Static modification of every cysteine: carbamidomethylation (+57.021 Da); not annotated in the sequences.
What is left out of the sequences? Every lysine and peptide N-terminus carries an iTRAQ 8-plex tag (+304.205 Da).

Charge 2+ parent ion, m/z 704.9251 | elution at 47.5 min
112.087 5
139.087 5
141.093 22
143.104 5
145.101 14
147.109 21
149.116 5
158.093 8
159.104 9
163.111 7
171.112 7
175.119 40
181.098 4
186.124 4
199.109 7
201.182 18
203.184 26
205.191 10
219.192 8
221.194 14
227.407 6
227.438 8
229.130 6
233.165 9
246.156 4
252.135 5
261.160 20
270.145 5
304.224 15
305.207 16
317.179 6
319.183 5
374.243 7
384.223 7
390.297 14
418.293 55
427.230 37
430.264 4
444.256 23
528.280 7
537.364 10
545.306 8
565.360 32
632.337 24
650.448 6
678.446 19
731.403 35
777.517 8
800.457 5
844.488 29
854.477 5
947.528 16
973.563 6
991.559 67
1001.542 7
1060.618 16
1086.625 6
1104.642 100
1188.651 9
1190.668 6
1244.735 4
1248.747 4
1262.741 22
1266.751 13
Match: LFIVSTPTAR
Assignment confidence: confident
Close rivals: n/a
Theoretical neutral mass: 1407.8393 Da | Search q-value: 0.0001 | Source protein: Sushi repeat containing protein X-linked (SRPX, A0A452FBD6) | Position in protein: 348-357 | Protein's organism: Capra hircus | Measured neutral mass: 1407.836 Da | Order not shown by the fragments: P7-T8
Peak labels: R-NH3 immonium = 112.087, y1-NH3+ = 158.093, TP-CO internal = 171.112, y1+ = 175.119, TP-H2O internal = 181.098, TP internal = 199.109, y2-NH3+ = 229.130, FI-CO internal = 233.165, y2+ = 246.156, PTA-H2O internal = 252.135, FI internal = 261.160, PTA internal = 270.145, a1+ = 390.297, b1+ = 418.293, y4-NH3+ = 427.230, y4+ = 444.256, y5-NH3+ = 528.280, a2+ = 537.364, y5+ = 545.306, b2+ = 565.360, y6+ = 632.337, a3+ = 650.448, b3+ = 678.446, y7+ = 731.403, b4+ = 777.517, y8+ = 844.488, y9+ = 991.559

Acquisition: Organism of origin: Capra hircus. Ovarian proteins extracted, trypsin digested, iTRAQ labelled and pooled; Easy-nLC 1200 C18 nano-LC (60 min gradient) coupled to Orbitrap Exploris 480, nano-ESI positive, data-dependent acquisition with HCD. Conditions of this sample: strain: Anhui white goat; material: ovary; itraq mix: prepubertal and pubertal ovaries. enzyme=trypsin.